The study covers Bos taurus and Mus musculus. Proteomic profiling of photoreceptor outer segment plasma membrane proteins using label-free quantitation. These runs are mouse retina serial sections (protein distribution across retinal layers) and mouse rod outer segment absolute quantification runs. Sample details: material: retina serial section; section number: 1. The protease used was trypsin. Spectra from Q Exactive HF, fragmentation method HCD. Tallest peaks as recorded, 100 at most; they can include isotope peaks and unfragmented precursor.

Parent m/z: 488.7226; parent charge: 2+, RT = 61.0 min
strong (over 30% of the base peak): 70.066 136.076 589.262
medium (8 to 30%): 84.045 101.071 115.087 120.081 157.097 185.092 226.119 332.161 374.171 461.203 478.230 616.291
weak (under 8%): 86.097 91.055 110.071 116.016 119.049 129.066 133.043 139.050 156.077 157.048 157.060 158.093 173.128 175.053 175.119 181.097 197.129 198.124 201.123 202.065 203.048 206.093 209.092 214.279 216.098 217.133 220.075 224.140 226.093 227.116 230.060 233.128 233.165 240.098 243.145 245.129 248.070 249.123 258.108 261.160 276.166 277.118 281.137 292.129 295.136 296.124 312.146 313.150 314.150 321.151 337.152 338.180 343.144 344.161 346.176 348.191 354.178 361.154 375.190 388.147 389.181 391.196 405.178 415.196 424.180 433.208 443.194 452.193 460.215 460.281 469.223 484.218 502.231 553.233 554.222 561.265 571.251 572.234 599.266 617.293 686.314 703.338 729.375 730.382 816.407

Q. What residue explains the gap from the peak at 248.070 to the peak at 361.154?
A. The gap comes to 113.084. The residue that fits is leucine or isoleucine (L/I), residue mass 113.084.

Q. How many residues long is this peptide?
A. Length: 7 residues.

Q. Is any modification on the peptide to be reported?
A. Yes, record carbamidomethylation on C1.

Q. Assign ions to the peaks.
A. 175.119 (y1 +R); 338.180 (y2 +Y); 469.223 (y3 +M); 616.291 (y4 +F); 729.375 (y5 +L); 816.407 (y6 +S); 248.070 (b2 +C[Carbamidomethyl]S); 361.154 (b3 +L); 158.093 (y1-NH3); 452.193 (y3-NH3); 599.266 (y4-NH3); 230.060 (b2-H2O); 343.144 (b3-H2O); 133.043 (a1); 220.075 (a2); 348.191 (SLF internal); 86.097 (Imm-L/I); 120.081 (Imm-F); 136.076 (Imm-Y); 617.293 (y4 iso1); 730.382 (y5 iso1)

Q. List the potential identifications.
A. C[Carbamidomethyl]SLFMYR
P(correct): 0.99
Also possible: none close